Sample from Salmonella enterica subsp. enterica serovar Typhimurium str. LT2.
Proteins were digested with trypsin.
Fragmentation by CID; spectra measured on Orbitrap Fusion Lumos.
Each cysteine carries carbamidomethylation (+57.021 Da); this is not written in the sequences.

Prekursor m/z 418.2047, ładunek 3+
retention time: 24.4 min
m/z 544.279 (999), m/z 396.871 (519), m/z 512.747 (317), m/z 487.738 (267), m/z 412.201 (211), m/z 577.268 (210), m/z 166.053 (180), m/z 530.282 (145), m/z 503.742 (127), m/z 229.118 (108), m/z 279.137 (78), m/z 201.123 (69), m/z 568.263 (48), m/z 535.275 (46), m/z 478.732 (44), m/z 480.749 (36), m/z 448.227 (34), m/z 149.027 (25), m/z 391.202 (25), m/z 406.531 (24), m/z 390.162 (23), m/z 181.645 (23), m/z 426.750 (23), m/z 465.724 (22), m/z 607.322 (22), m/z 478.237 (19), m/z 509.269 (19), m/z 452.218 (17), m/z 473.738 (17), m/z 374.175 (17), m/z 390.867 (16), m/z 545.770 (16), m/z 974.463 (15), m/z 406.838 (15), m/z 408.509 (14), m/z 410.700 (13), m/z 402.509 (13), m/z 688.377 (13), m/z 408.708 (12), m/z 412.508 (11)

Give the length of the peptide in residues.
11 residues.

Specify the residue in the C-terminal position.
M, that is, methionine.

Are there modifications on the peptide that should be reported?
Yes. What should be reported: oxidation on M11.

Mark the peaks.
mz,ion
544.279,b10 2+
396.871,prec-CH4SO 3+
512.747,y9 2+
487.738,b9 2+
412.201,prec-H2O 3+
577.268,y10 2+
166.053,y1
503.742,y9-H2O 2+
229.118,b2
279.137,y2
201.123,a2
568.263,y10-H2O 2+
535.275,b10-H2O 2+
478.732,b9-H2O 2+
480.749,y9-CH4SO 2+
448.227,y8 2+
452.218,b8 2+
974.463,b9

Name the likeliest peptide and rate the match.
#1 VEEGLHHTAIM[Oxidation] (confidence 0.99)

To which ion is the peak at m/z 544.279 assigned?
m/z 544.279 = b10 2+; the first 10 residues (VEEGLHHTAI), charge 2+.

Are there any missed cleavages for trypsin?
No, none.

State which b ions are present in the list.
b2, b8, b9 and b10.

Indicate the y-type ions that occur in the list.
y1, y2, y8, y9 and y10.